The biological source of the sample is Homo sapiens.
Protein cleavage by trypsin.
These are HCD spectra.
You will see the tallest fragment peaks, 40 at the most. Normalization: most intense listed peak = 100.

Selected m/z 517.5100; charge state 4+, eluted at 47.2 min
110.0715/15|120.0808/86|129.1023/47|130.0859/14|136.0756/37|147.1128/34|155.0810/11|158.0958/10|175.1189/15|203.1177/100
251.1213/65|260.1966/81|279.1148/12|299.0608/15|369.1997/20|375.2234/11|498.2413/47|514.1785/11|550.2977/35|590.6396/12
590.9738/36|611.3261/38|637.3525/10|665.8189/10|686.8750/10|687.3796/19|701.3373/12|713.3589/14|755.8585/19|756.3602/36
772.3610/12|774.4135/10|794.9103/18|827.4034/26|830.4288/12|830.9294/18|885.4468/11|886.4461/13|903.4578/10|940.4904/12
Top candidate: FMQASEDLLKEHYVDLK at M+1 0.90
Modified residues: none; Share of listed intensity explained: 52%; Backbone bonds with an ion: 10 of 16; Protein: Nucleoside diphosphate kinase A (NME1, P15531); Measured neutral mass: 2066.011 Da (M+1 peak); Order taken from the database: F1-M2, S5-E6, D7-K10, Y13-V14
Matched peaks:
147.1128	y1
260.1966	y2
375.2234	y3
637.3525	y5
774.4135	y6
903.4578	y7
686.8750	y11²⁺
794.9103	y13²⁺
830.4288	y14²⁺
279.1148	b2
129.1023	y1-H2O
130.0859	y1-NH3
885.4468	y7-H2O
251.1213	a2
110.0715	Imm-H
120.0808	Imm-F
136.0756	Imm-Y
687.3796	y11²⁺ M+1
830.9294	y14²⁺ M+1
886.4461	y7-H2O M+1